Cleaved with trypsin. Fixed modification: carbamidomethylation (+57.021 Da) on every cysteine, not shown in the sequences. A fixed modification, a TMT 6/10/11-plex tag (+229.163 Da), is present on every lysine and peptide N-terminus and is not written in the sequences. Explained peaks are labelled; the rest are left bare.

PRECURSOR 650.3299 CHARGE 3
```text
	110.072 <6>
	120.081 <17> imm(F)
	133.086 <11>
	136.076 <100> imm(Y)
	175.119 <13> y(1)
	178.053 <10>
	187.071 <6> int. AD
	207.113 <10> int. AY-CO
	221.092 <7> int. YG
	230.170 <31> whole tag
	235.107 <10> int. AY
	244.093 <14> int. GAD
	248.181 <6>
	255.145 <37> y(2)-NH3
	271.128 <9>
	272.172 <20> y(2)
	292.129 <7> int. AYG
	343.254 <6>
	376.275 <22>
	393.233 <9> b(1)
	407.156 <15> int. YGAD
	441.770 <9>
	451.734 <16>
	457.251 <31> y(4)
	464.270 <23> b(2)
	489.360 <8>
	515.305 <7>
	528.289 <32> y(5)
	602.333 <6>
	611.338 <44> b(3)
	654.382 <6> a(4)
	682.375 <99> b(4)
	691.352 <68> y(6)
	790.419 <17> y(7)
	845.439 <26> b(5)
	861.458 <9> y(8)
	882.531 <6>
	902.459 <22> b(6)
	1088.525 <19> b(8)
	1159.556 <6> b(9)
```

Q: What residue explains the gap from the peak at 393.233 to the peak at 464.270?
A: A difference of 71.037 is observed; it matches alanine (A), residue mass 71.037.

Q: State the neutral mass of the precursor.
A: Applying (m/z − 1.00728) × 3 yields 1947.968 Da.

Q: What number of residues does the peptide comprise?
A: The peptide is 16 residues long.

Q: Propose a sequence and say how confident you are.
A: YAFAYGADAVYAGQPR
Estimated confidence: near certain

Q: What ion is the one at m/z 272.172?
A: For m/z 272.172, the assignment is y(2): the last 2 residues (PR), charge 1+.

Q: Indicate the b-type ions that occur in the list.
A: b1, b2, b3, b4, b5, b6, b8 and b9.

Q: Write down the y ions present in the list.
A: y1, y2, y4, y5, y6, y7 and y8.

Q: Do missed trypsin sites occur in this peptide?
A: Zero.